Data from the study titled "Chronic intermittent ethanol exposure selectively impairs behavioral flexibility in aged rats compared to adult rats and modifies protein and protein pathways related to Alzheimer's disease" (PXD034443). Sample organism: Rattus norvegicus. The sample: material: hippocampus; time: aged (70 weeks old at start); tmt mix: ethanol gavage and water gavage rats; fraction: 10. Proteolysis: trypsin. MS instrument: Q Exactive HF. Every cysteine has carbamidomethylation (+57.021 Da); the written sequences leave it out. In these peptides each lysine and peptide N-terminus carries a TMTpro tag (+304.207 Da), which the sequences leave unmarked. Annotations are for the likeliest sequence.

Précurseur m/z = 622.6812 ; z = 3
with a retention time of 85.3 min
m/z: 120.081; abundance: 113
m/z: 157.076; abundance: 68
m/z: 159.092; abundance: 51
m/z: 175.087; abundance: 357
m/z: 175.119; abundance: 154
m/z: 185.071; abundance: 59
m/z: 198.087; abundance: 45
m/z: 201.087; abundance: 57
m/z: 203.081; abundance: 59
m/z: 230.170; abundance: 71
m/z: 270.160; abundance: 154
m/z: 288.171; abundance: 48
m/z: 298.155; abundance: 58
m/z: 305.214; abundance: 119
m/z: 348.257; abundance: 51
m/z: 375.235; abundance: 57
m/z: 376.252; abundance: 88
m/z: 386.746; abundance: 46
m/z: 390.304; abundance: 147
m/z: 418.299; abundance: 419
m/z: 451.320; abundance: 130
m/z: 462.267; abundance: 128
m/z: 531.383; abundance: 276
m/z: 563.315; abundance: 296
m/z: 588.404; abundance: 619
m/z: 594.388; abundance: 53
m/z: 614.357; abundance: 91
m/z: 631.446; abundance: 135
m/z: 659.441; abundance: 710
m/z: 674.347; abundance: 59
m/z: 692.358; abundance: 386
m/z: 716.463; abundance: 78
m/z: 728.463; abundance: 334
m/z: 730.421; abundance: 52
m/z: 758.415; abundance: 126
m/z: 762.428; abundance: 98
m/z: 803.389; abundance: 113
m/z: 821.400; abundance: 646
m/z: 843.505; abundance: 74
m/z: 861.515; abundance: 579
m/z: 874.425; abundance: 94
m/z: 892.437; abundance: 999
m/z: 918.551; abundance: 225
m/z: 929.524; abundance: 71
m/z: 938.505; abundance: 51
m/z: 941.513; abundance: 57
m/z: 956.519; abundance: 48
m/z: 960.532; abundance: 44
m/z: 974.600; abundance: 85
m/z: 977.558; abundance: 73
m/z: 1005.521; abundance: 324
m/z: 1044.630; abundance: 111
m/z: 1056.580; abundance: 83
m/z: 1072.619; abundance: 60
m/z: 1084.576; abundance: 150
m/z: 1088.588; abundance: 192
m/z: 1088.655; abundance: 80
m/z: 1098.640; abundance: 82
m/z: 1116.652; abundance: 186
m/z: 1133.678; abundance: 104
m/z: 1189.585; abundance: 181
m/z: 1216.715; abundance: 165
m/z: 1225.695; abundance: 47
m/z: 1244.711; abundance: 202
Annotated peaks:
159.092 → imm. W
175.119 → y1
201.087 → internal AE
305.214 → tag ion
375.235 → y3
390.304 → a1
418.299 → b1
462.267 → y4
531.383 → b2
563.315 → y5
588.404 → b3
631.446 → a4
659.441 → b4
674.347 → y6-H2O
692.358 → y6
803.389 → y7-H2O
821.400 → y7
843.505 → b5-H2O
861.515 → b5
874.425 → y8-H2O
892.437 → y8
974.600 → b6
1005.521 → y9
1189.585 → y10-H2O
Putative IDs:
  ILGAW[+15.9949]LAEETSSLR, 90%
Chemical formula: C77[13C]7H137N19[15N]2O26
Monoisotopic mass: 1865.0219 Da
Share of listed intensity explained: 61%
Protein match: Neurochondrin (Ncdn, O35095)
Protein positions: 398-411
Order not shown by the fragments: S12-L13